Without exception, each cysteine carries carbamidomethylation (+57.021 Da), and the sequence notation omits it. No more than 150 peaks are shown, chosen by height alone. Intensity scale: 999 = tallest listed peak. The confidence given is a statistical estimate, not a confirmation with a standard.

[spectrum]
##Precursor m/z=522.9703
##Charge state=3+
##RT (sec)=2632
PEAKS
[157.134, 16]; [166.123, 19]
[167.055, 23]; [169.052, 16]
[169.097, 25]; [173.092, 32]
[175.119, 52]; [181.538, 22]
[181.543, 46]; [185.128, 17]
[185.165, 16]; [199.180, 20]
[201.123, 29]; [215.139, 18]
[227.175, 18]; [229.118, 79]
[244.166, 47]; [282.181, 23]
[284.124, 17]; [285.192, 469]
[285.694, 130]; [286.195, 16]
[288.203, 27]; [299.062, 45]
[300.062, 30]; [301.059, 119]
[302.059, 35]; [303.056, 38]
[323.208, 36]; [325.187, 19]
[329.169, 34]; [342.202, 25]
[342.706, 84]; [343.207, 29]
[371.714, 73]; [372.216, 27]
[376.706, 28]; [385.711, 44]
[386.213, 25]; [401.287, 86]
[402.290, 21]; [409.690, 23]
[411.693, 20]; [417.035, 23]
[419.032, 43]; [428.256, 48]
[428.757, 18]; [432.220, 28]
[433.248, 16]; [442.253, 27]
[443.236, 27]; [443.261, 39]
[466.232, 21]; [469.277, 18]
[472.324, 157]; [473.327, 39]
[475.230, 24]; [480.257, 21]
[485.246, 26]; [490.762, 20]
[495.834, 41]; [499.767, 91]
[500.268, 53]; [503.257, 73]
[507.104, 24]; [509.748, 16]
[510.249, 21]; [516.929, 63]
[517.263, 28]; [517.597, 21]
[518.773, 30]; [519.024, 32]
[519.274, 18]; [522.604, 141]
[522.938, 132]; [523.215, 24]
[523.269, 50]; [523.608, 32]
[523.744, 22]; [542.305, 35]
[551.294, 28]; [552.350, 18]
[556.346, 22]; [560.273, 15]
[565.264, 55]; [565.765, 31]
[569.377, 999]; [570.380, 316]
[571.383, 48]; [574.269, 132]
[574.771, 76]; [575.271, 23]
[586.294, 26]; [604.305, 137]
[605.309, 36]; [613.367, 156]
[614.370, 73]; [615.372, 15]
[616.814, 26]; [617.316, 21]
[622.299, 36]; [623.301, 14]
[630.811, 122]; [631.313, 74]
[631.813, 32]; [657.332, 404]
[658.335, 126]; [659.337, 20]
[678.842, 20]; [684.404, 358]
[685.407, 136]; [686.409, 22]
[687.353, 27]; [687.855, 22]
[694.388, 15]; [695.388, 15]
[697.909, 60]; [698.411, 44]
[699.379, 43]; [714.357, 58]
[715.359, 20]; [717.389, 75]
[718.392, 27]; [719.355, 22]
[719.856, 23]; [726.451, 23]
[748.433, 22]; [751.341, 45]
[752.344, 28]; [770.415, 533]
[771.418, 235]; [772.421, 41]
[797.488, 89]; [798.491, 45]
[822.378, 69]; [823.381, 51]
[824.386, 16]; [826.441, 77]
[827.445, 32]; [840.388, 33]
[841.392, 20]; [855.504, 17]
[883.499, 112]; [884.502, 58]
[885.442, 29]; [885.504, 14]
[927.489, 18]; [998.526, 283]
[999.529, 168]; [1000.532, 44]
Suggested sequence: ATNRVDILDPALLR - 99%
Modifications: none
Elemental formula: C68H119N21O21
Theoretical neutral mass: 1565.8889 Da
Error: +0.1 ppm
Explained intensity: 62%
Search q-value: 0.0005
Protein: 26S proteasome regulatory subunit 6A (PSMC3, P17980)
Termini: one end was not made by the enzyme
Order not fixed by the main ion series: N3-R4
Annotation: 175.119 (y1), 288.203 (y2), 401.287 (y3), 472.324 (y4), 569.377 (y5), 285.192 (y5^2), 684.404 (y6), 342.706 (y6^2), 797.488 (y7), 697.909 (y12^2), 748.433 (y13^2), 173.092 (b2), 443.236 (b4), 542.305 (b5), 657.332 (b6), 329.169 (b6^2), 770.415 (b7), 385.711 (b7^2), 883.499 (b8), 442.253 (b8^2), 998.526 (b9), 499.767 (b9^2), 552.350 (y5-NH3), 376.706 (b7-H2O^2), 433.248 (b8-H2O^2), 490.762 (b9-H2O^2), 855.504 (a8), 157.134 (int AL-CO), 169.097 (int PA), 185.128 (int AL), 199.180 (int IL-CO), 201.123 (int DI-CO), 227.175 (int IL), 229.118 (int DI), 282.181 (int PAL), 284.124 (int DPA), 342.202 (int DIL), 485.246 (int NRVD), 285.694 (y5^2 isotope), 286.195 (y5^2 2nd isotope), 343.207 (y6^2 isotope), 386.213 (b7^2 isotope), 402.290 (y3 isotope), 473.327 (y4 isotope), 500.268 (b9^2 isotope), 570.380 (y5 isotope), 571.383 (y5 2nd isotope), 658.335 (b6 isotope), 659.337 (b6 2nd isotope), 685.407 (y6 isotope), 686.409 (y6 2nd isotope), 698.411 (y12^2 isotope), 771.418 (b7 isotope), 772.421 (b7 2nd isotope), 798.491 (y7 isotope), 884.502 (b8 isotope), 885.504 (b8 2nd isotope), 999.529 (b9 isotope), 1000.532 (b9 2nd isotope)

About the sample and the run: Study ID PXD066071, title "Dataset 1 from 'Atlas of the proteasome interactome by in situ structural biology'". Species of origin: Homo sapiens. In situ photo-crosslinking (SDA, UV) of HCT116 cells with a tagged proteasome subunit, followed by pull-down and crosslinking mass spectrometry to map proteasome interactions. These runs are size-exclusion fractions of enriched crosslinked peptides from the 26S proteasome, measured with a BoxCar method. Sample details: treatment: in situ SDA crosslinking with UV; fraction: SEC fraction 8. The protease used was trypsin. Note that the instrument was Orbitrap Eclipse.